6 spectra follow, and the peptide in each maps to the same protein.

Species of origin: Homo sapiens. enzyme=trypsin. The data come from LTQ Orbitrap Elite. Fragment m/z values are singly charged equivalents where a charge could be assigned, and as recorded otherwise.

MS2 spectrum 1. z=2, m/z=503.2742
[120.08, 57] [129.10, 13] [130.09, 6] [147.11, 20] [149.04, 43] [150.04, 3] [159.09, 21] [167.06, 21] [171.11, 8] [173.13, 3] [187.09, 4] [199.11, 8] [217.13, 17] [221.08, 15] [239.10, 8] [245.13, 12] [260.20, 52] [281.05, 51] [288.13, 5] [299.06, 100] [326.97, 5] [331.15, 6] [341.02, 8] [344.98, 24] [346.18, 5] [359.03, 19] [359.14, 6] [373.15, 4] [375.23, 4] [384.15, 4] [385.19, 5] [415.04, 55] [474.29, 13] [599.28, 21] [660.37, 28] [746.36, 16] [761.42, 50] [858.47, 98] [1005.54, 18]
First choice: FPTWVDLK
ID confidence: 99%
Lower-ranked matches: nothing close
Peak assignments: [(147.11, "y1+"), (260.20, "y2+"), (375.23, "y3+"), (474.29, "y4+"), (660.37, "y5+"), (761.42, "y6+"), (858.47, "y7+"), (245.13, "b2+"), (346.18, "b3+"), (746.36, "b6+"), (129.10, "y1-H2O+"), (130.09, "y1-NH3+"), (217.13, "a2+"), (1005.54, "prec+"), (171.11, "internal PT-CO"), (199.11, "internal PT"), (288.13, "internal TW"), (599.28, "internal PTWVD"), (120.08, "imm F"), (159.09, "imm W")]

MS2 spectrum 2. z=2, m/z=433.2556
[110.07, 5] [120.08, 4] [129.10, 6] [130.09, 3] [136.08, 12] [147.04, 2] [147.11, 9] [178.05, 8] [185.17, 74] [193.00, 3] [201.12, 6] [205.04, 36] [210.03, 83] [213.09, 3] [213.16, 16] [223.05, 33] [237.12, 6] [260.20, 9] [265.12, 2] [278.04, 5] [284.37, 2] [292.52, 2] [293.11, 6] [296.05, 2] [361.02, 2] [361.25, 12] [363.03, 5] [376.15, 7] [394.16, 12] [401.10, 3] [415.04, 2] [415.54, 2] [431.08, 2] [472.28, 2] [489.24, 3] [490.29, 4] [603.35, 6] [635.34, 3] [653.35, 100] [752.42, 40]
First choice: IVYETLK
ID confidence: 99%
Lower-ranked matches: nothing close
Peak assignments: [(147.11, "y1+"), (260.20, "y2+"), (361.25, "y3+"), (490.29, "y4+"), (653.35, "y5+"), (752.42, "y6+"), (213.16, "b2+"), (129.10, "y1-H2O+"), (130.09, "y1-NH3+"), (472.28, "y4-H2O+"), (635.34, "y5-H2O+"), (185.17, "a2+"), (265.12, "internal YE-CO"), (293.11, "internal YE"), (376.15, "internal YET-H2O"), (394.16, "internal YET"), (136.08, "imm Y")]

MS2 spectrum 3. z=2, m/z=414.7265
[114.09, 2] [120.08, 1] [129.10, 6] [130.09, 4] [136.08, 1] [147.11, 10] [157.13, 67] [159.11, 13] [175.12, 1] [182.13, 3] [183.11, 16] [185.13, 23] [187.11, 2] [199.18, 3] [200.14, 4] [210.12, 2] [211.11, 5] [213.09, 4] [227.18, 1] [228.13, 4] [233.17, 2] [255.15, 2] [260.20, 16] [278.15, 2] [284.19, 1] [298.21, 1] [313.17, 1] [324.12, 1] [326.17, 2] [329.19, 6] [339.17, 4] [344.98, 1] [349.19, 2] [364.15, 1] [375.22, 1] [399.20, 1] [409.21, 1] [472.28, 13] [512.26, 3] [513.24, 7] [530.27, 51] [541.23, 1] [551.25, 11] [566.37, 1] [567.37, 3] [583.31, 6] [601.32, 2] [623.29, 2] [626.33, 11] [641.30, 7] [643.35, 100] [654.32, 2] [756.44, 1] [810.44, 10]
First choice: QVEPDIK
ID confidence: 99%
Lower-ranked matches: nothing close
Peak assignments: [(147.11, "y1+"), (260.20, "y2+"), (375.22, "y3+"), (472.28, "y4+"), (601.32, "y5+"), (228.13, "b2+"), (129.10, "y1-H2O+"), (130.09, "y1-NH3+"), (583.31, "y5-H2O+"), (210.12, "b2-H2O+"), (211.11, "b2-NH3+"), (339.17, "b3-H2O+"), (551.25, "b5-H2O+"), (200.14, "a2+")]

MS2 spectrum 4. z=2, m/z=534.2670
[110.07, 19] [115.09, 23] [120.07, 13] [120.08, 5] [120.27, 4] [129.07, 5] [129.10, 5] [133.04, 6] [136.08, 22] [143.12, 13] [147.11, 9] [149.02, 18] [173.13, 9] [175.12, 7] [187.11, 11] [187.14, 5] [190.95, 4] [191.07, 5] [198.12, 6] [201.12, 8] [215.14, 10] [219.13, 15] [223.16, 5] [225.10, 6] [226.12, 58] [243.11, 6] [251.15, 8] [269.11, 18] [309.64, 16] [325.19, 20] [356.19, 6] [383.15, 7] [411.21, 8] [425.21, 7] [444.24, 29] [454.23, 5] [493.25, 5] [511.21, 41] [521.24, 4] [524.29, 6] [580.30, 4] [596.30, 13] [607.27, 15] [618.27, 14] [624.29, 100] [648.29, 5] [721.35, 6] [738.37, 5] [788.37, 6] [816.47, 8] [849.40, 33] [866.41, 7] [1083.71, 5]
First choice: MHNQIPQVT
ID confidence: 99%
Lower-ranked matches: nothing close
Peak assignments: [(120.07, "y1+"), (219.13, "y2+"), (444.24, "y4+"), (269.11, "b2+"), (383.15, "b3+"), (511.21, "b4+"), (624.29, "b5+"), (721.35, "b6+"), (849.40, "b7+"), (425.21, "b7++"), (201.12, "y2-H2O+"), (607.27, "b5-NH3+"), (596.30, "a5+"), (198.12, "internal PQ-CO"), (226.12, "internal PQ"), (243.11, "internal NQ"), (325.19, "internal PQV"), (356.19, "internal NQI"), (110.07, "imm H")]

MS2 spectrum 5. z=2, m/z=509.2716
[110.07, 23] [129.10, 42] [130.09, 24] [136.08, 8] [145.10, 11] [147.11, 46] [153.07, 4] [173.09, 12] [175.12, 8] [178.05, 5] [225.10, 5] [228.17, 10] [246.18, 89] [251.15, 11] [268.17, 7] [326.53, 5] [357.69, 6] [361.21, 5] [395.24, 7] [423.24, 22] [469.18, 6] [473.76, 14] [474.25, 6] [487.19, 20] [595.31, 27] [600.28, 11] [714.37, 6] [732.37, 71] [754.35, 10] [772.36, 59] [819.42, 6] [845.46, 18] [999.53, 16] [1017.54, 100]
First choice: ATLHSFDVK
ID confidence: 99%
Lower-ranked matches: nothing close
Peak assignments: [(147.11, "y1+"), (246.18, "y2+"), (361.21, "y3+"), (595.31, "y5+"), (732.37, "y6+"), (845.46, "y7+"), (473.76, "y8++"), (173.09, "b2+"), (423.24, "b4+"), (772.36, "b7+"), (129.10, "y1-H2O+"), (130.09, "y1-NH3+"), (228.17, "y2-H2O+"), (714.37, "y6-H2O+"), (357.69, "y6-H2O++"), (268.17, "b3-H2O+"), (754.35, "b7-H2O+"), (145.10, "a2+"), (395.24, "a4+"), (1017.54, "prec+"), (225.10, "internal HS"), (251.15, "internal LH"), (487.19, "internal HSFD"), (110.07, "imm H")]

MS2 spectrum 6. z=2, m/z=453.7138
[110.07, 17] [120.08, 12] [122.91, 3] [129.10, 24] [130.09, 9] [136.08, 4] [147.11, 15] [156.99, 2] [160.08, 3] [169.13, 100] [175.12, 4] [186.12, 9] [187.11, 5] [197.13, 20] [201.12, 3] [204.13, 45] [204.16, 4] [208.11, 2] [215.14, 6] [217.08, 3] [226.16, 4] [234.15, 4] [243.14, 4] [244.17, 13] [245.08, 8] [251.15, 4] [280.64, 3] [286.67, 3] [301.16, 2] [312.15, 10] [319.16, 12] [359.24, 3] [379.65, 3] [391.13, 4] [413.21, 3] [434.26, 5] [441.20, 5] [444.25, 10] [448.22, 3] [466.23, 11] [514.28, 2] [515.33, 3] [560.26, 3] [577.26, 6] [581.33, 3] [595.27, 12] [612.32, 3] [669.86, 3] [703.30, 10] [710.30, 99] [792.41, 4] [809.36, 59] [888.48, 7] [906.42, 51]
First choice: PVDEFDGK
ID confidence: 99%
Lower-ranked matches: nothing close
Peak assignments: [(147.11, "y1+"), (204.13, "y2+"), (319.16, "y3+"), (466.23, "y4+"), (595.27, "y5+"), (710.30, "y6+"), (809.36, "y7+"), (197.13, "b2+"), (312.15, "b3+"), (441.20, "b4+"), (703.30, "b6+"), (129.10, "y1-H2O+"), (130.09, "y1-NH3+"), (186.12, "y2-H2O+"), (187.11, "y2-NH3+"), (448.22, "y4-H2O+"), (577.26, "y5-H2O+"), (169.13, "a2+"), (413.21, "a4+"), (906.42, "prec+"), (217.08, "internal DE-CO"), (245.08, "internal DE"), (120.08, "imm F")]

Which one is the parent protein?
ATP-dependent RNA helicase DDX1 (DDX1, Q92499).

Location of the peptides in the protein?
IVYETLK (63-69), MHNQIPQVT (387-395), ATLHSFDVK (408-416), FPTWVDLK (425-432), QVEPDIK (672-678), PVDEFDGK (680-687).

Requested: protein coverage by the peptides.
Together they cover 48 out of 740 residues (6%).